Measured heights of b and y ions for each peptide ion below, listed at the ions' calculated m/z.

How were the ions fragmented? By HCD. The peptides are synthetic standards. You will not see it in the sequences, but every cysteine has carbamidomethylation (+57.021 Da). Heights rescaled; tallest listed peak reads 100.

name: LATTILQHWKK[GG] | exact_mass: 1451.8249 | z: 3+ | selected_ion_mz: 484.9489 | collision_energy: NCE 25
m/z	Relative	ion
185.13	20	b2
261.16	6	y1
286.18	2	b3
356.70	1	y4^2
389.25	3	y2
420.73	1	y5^2
477.27	7	y6^2
533.81	11	y7^2
575.33	7	y3
584.34	17	y8^2
634.86	100	y9^2
670.38	50	y10^2
712.39	6	y4
840.45	4	y5
953.53	4	y6
1066.62	1	y7
$$$$

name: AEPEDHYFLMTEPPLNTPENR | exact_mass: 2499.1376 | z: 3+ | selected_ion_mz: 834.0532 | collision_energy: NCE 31
m/z	Relative	ion
175.12	6	y1
201.09	5	b2
289.16	8	y2
470.75	10	y8^2
515.26	11	y4
519.27	100	y9^2
616.30	5	y5
679.27	5	b6
730.35	14	y6
842.33	11	b7
843.43	5	y7
940.48	32	y8
989.40	12	b8
1037.54	49	y9
1102.48	13	b9
1166.58	4	y10
1233.52	7	b10
1267.63	3	y11
1334.57	3	b11
1398.67	1	y12
1463.61	7	b12
$$$$

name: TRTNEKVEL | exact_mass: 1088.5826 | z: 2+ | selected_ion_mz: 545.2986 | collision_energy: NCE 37
m/z	Relative	ion
132.10	15	y1
237.13	2	b4^2
258.16	7	b2
261.14	6	y2
359.20	3	b3
365.70	6	b6^2
415.23	46	b7^2
473.25	23	b4
479.75	21	b8^2
602.29	92	b5
730.38	100	b6
731.39	27	y6
829.45	19	b7
958.50	5	b8
$$$$

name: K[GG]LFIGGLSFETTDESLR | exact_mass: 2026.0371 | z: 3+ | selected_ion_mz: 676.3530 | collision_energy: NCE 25
m/z	Relative	ion
288.20	5	y2
356.23	9	b2
360.68	8	y6^2
375.24	12	y3
411.20	11	y7^2
465.77	9	b8^2
503.30	7	b3
504.28	15	y4
549.26	11	y9^2
592.78	7	y10^2
603.83	15	b10^2
616.38	17	b4
619.30	50	y5
654.35	8	b11^2
673.40	8	b5
720.35	49	y6
730.42	21	b6
821.40	100	y7
836.41	6	y15^2
843.51	33	b7
930.54	40	b8
950.44	60	y8
1077.61	14	b9
1097.51	17	y9
1184.54	9	y10
1206.65	11	b10
$$$$

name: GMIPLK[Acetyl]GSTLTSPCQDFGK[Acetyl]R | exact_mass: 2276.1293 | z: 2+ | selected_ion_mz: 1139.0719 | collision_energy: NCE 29
m/z	Relative	ion
175.12	21	y1
189.07	19	b2
302.15	9	b3
345.22	4	y2
399.21	14	b4
402.25	26	y3
549.31	56	y4
664.34	11	y5
682.40	24	b6
739.42	20	b7
792.40	10	y6
883.43	5	y15^2
927.50	11	b9
988.50	28	y17^2
1049.48	100	y8
1136.52	68	y9
1237.56	57	y10
1350.65	19	y11
1451.69	17	y12
1538.73	13	y13
1595.75	33	y14
$$$$

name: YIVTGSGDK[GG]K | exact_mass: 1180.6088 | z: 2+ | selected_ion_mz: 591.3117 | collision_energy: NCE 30
m/z	Relative	ion
147.11	11	y1
277.15	76	b2
376.22	9	b3
389.25	24	y2
403.70	3	y7^2
453.24	7	y8^2
477.27	5	b4
504.28	2	y3
534.29	3	b5
561.30	8	y4
648.33	11	y5
705.35	50	y6
793.37	2	b8
806.40	87	y7
905.47	100	y8
1018.55	4	y9
$$$$

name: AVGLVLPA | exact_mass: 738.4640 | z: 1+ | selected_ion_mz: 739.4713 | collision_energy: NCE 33
m/z	Relative	ion
171.11	8	b2
187.11	44	y2
228.13	23	b3
300.19	22	y3
341.22	100	b4
440.29	59	b5
553.37	12	b6
$$$$

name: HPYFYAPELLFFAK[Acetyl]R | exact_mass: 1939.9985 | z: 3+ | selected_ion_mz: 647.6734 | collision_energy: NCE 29
m/z	Relative	ion
175.12	8	y1
235.12	9	b2
282.17	2	y4^2
345.22	8	y2
355.70	7	y5^2
390.18	4	b6^2
412.24	2	y6^2
416.26	35	y3
438.71	4	b7^2
503.23	7	b8^2
545.25	4	b4
559.77	7	b9^2
563.33	70	y4
581.83	5	y9^2
616.31	2	b10^2
708.31	7	b5
710.40	100	y5
779.35	36	b6
823.48	31	y6
936.57	9	y7
1005.45	47	b8
1065.61	3	y8
1118.53	34	b9
1162.66	3	y9
1231.61	10	b10
$$$$

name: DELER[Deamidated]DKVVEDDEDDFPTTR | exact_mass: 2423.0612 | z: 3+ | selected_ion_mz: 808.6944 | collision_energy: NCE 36
m/z	Relative	ion
175.12	16	y1
237.64	10	y4^2
245.08	84	b2
276.17	6	y2
358.16	17	b3
377.21	14	y3
474.27	100	y4
487.20	10	b4
621.34	81	y5
736.36	34	y6
833.38	2	y14^2
851.39	35	y7
887.41	3	b7
890.90	3	y15^2
969.44	11	y16^2
980.43	21	y8
986.48	11	b8
1085.55	3	b9
1095.46	16	y9
1210.49	19	y10
1339.53	17	y11
1438.60	12	y12
$$$$

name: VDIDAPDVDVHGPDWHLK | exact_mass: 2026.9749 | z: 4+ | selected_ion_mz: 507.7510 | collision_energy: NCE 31
m/z	Relative	ion
147.11	25	y1
215.10	73	b2
260.20	27	y2
292.17	5	y4^2
328.19	9	b3
397.26	18	y3
398.21	5	y6^2
426.72	8	y7^2
443.21	29	b4
495.25	51	y8^2
505.58	100	y13^3
514.25	36	b5
529.26	6	y14^3
544.79	46	y9^2
583.34	49	y4
602.30	46	y10^2
651.83	48	y11^2
698.36	5	y5
709.35	70	y12^2
726.33	8	b7
757.87	90	y13^2
793.39	22	y14^2
795.41	27	y6
850.90	32	y15^2
852.44	85	y7
989.50	38	y8
1088.56	10	y9
1203.59	6	y10
$$$$